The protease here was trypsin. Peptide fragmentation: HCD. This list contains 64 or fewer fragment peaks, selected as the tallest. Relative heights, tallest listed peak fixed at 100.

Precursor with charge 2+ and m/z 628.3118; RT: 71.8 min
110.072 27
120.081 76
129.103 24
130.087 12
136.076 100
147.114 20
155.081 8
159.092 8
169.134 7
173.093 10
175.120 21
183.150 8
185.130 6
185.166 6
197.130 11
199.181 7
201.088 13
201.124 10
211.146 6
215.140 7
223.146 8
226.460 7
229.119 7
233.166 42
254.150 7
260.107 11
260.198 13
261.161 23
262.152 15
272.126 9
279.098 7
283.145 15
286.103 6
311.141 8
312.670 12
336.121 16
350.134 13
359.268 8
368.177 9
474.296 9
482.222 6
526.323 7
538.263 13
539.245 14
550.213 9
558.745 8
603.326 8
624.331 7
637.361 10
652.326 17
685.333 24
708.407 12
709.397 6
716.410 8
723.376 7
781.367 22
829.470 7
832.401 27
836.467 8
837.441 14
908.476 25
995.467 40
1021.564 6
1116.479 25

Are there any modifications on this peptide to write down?
The answer is no.

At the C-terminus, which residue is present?
Arginine, symbol R.

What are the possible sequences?
LFYFFFESR
Certainty: secure, 99%
Also possible: none in contention

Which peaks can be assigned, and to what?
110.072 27 ?
120.081 76 immonium F
129.103 24 ?
130.087 12 ?
136.076 100 immonium Y
147.114 20 ?
155.081 8 ?
159.092 8 ?
169.134 7 ?
173.093 10 ?
175.120 21 y1+
183.150 8 ?
185.130 6 ?
185.166 6 ?
197.130 11 ?
199.181 7 ?
201.088 13 ?
201.124 10 ?
211.146 6 ?
215.140 7 ?
223.146 8 ?
226.460 7 ?
229.119 7 ?
233.166 42 a2+
254.150 7 ?
260.107 11 ?
260.198 13 ?
261.161 23 b2+
262.152 15 y2+
272.126 9 ?
279.098 7 ?
283.145 15 ?
286.103 6 ?
311.141 8 ?
312.670 12 ?
336.121 16 ?
350.134 13 ?
359.268 8 ?
368.177 9 ?
474.296 9 ?
482.222 6 ?
526.323 7 ?
538.263 13 y4+
539.245 14 ?
550.213 9 ?
558.745 8 ?
603.326 8 ?
624.331 7 ?
637.361 10 ?
652.326 17 ?
685.333 24 y5+
708.407 12 ?
709.397 6 ?
716.410 8 ?
723.376 7 ?
781.367 22 ?
829.470 7 ?
832.401 27 y6+
836.467 8 ?
837.441 14 ?
908.476 25 ?
995.467 40 y7+
1021.564 6 ?
1116.479 25 ?